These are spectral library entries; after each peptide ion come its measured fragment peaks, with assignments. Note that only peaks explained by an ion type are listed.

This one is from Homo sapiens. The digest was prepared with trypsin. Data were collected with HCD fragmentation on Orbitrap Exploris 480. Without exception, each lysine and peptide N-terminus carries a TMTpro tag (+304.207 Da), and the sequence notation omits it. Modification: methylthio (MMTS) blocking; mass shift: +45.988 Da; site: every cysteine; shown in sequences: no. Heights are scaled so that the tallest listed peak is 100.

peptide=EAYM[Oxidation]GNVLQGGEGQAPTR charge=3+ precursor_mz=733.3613
136.076/63% [immonium Y]
158.092/8% [y1-NH3]
169.097/7% [int(AP)]
171.113/6% [int(PT-CO)]
175.119/24% [y1]
186.088/8% [int(QG)]
187.072/12% [int(GE)]
199.108/10% [int(PT)]
244.093/16% [int(GGE)]
301.114/7% [int(GGEG)]
305.215/27% [intact tag]
319.107/7% [int(M[Oxidation]GN)]
356.193/30% [y3-NH3]
373.220/23% [y3]
406.264/8% [a1]
408.200/24% [y8 2+]
427.231/7% [y4-NH3]
434.257/20% [b1]
444.256/13% [y4]
505.294/55% [b2]
629.336/31% [y6]
640.363/22% [a3]
668.357/100% [b3]
808.420/6% [b5-CH4SO]
815.398/26% [b4]
872.420/85% [b5]
922.462/19% [b6-CH4SO]
982.469/15% [y10-H2O]
983.455/17% [y10-NH3]
986.458/36% [b6]
1000.482/36% [y10]
1113.563/33% [y11]
Reliability: secure

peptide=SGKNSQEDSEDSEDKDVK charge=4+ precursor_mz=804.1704
305.214/85% [intact tag]
392.246/43% [b1]
441.289/9% [b3 2+]
451.320/100% [y1]
498.311/12% [b4 2+]
541.827/15% [b5 2+]
549.362/31% [y4 2+]
550.388/100% [y2]
605.854/10% [b6 2+]
665.414/37% [y3]
670.378/26% [b7 2+]
714.913/28% [y7 2+]
727.890/40% [b8 2+]
763.423/7% [y8-H2O 2+]
853.584/7% [a3]
880.459/24% [y10 2+]
881.568/8% [b3]
888.776/18% [b16 3+]
893.441/11% [b11 2+]
936.957/8% [b12 2+]
937.978/9% [y11 2+]
1001.486/7% [b13 2+]
1110.045/8% [y14 2+]
1428.819/11% [y7]
1454.777/18% [b8]
Reliability: secure

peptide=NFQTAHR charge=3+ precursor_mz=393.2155
110.071/45% [immonium H]
112.087/5% [immonium R-NH3]
120.081/100% [immonium F]
145.097/1% [int(TA-CO)]
156.593/3% [y2 2+]
157.109/1% [y1-H2O]
158.093/6% [y1-NH3]
173.093/1% [int(TA)]
175.119/37% [y1]
181.109/1% [int(AH-CO)]
192.111/2% [y3 2+]
209.103/6% [int(AH)]
292.141/1% [int(TAH-H2O)]
295.152/5% [y2-NH3]
297.659/1% [y5-H2O 2+]
305.215/28% [intact tag]
310.151/3% [int(TAH)]
312.178/9% [y2]
366.189/2% [y3-NH3]
383.215/13% [y3]
391.263/10% [a1]
419.258/65% [b1]
466.252/1% [y4-H2O]
467.236/2% [y4-NH3]
484.263/21% [y4]
538.327/5% [a2]
566.325/8% [b2]
594.311/1% [y5-H2O]
595.294/11% [y5-NH3]
612.322/2% [y5]
694.385/1% [b3]
759.391/1% [y6]
Reliability: secure

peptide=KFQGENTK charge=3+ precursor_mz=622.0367
120.081/14% [immonium F]
305.215/100% [intact tag]
369.262/20% [b1 2+]
442.796/10% [b2 2+]
451.320/78% [y1]
506.825/12% [b3 2+]
552.368/35% [y2]
599.860/8% [b5 2+]
648.402/9% [y3-H2O]
656.879/13% [b6 2+]
666.411/37% [y3]
737.518/20% [b1]
795.454/12% [y4]
852.478/56% [y5]
1012.648/8% [b3]
1127.603/19% [y7]
Reliability: secure

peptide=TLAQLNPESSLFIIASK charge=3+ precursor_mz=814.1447
120.081/23% [immonium F]
199.108/23% [int(PE-CO)]
212.104/12% [int(NP)]
227.103/35% [int(PE)]
305.215/10% [intact tag]
406.263/14% [b1]
451.321/38% [y1]
519.346/19% [b2]
538.353/45% [y2]
590.383/30% [b3]
609.390/31% [y3]
718.444/54% [b4]
722.477/20% [y4]
831.527/33% [b5]
835.554/16% [y5]
945.570/100% [b6]
Reliability: secure